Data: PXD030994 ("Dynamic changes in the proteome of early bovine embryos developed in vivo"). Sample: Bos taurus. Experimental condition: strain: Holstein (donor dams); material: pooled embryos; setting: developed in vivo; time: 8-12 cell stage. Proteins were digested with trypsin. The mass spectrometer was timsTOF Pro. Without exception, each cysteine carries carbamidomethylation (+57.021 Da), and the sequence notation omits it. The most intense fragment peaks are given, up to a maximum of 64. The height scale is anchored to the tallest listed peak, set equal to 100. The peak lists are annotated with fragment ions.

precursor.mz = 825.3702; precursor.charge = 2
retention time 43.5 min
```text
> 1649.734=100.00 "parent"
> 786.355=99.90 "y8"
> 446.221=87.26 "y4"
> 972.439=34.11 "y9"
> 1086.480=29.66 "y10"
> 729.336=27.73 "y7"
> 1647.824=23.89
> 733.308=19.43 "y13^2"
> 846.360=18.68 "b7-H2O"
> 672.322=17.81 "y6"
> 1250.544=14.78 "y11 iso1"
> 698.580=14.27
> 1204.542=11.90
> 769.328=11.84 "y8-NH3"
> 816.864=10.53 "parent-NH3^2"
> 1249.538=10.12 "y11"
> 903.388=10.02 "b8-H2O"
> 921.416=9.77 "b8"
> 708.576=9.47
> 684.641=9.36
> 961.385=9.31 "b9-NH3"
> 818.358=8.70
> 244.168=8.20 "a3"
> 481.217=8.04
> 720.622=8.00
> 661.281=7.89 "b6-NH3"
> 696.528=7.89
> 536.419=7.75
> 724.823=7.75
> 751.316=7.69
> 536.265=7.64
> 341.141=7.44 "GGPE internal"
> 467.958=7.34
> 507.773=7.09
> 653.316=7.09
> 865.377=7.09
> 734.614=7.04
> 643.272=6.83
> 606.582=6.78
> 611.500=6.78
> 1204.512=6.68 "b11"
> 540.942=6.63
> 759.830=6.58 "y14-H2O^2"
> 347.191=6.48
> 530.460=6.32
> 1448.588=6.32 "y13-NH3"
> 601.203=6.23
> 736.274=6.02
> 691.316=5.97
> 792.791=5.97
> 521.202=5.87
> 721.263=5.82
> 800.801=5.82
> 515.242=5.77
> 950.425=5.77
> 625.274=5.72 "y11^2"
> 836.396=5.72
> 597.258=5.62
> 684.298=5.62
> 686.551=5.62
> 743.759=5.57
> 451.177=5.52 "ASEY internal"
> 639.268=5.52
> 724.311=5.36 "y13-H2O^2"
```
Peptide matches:
#1 LASEYNWGGPEPSDK [99%]
Calculated monoisotopic mass: 1648.7369 Da | Bond coverage: 8 of 14 | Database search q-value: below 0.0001 | Protein: N-terminal kinase-like protein (SCYL1, A6QLH6) | Protein positions: 718-732 | Precursor neutral mass: 1648.726 Da | Residues the ladder does not order: L1-A2, S3-E4, P10-E11, P12-K15